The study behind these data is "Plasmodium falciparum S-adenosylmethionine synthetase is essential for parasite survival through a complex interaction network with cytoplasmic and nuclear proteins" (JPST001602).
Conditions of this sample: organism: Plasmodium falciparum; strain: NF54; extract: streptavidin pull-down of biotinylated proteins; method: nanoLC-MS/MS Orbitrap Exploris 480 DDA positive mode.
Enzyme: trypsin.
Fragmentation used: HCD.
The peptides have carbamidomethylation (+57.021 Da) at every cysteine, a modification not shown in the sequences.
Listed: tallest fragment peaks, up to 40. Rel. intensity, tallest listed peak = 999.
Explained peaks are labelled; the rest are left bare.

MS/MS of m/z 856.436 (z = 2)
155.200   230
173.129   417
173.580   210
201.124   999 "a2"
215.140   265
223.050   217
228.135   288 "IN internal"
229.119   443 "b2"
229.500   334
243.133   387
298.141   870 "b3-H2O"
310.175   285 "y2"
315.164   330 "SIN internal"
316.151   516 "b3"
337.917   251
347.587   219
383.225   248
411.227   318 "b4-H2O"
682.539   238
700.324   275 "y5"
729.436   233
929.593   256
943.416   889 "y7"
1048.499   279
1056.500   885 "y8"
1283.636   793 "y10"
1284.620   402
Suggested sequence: DLSINLLNEFNEYK (confident)
Molecular formula: C77H118N18O26
Calculated mass: 1710.8465 Da
Measured neutral mass: 1710.857 Da